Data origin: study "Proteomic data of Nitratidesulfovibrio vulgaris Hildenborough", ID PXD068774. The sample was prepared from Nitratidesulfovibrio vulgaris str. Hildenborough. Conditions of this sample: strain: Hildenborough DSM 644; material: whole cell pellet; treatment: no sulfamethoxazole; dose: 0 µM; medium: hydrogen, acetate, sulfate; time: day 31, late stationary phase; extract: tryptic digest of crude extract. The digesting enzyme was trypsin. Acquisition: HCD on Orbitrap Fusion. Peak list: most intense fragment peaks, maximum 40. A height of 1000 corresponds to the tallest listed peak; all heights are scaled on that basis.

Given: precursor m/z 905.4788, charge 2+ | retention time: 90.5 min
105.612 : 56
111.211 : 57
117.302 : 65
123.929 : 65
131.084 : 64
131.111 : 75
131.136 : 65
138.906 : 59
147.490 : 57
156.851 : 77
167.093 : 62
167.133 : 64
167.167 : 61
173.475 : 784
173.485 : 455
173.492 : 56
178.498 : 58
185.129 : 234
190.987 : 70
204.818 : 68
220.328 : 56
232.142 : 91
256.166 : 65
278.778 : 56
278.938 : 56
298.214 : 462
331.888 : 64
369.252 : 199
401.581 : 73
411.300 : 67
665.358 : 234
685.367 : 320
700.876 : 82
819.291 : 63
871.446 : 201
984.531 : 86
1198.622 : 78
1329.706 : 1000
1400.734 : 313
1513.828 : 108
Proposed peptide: LVDGVQDVIWPAVADGR (90%)
Formula: C81H128N22O25 | Bonds covered: 5 of 16 | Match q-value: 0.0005 | Observed mass: 1808.943 Da | Order not fixed by the main ion series: L1-Q6, D7-V8, P11-D15, G16-R17
Peak annotations:
* 232.142 = y2
* 685.367 = y7
* 871.446 = y8
* 984.531 = y9
* 1198.622 = y11
Further peaks fit a co-eluting peptide: ALIIAPEENTTLALSVR [z=2] - b2 185.129, b3 298.214, b4 411.300, y12 1329.706, y14 1513.828